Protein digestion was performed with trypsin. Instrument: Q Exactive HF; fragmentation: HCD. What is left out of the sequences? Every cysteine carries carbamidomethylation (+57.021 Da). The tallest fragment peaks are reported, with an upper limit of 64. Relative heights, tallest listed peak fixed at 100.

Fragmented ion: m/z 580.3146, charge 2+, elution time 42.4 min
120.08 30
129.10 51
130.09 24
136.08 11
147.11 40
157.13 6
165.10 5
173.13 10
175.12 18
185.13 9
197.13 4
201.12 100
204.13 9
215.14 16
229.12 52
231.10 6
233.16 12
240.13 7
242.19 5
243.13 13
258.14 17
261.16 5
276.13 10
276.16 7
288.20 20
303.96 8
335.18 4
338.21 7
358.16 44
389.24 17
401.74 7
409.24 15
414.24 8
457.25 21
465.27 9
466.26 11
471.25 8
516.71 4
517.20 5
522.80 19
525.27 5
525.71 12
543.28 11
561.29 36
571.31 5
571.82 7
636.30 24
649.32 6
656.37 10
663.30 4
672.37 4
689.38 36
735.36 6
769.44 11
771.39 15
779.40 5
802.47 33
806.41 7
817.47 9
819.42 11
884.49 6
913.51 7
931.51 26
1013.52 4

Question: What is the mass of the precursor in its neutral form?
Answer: 1158.615 Da, which is the difference m/z − 1.00728 multiplied by 2.

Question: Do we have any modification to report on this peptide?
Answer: No reportable modification.

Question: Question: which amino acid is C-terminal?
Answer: Lysine, K.

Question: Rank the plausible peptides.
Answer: {"DLELKGDIEK": "very high"}

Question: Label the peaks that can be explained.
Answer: y1-H2O = 129.10; y1-NH3 = 130.09; y1 = 147.11; a2 = 201.12; internal-LE-CO = 215.14; b2 = 229.12; internal-LK = 242.19; internal-LE = 243.13; y2-H2O = 258.14; y2 = 276.16; b3 = 358.16; y3 = 389.24; y7(2+) = 401.74; internal-LKGD = 414.24; y8-H2O(2+) = 457.25; y8(2+) = 466.26; b4 = 471.25; y9(2+) = 522.80; y5-H2O = 543.28; y5 = 561.29; parent-H2O(2+) = 571.31; b6 = 656.37; y6-NH3 = 672.37; y6 = 689.38; b7 = 771.39; y7 = 802.47; y8-H2O = 913.51; y8 = 931.51; b9 = 1013.52

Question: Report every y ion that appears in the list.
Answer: y1, y2, y3, y5, y6, y7, y8 and y9.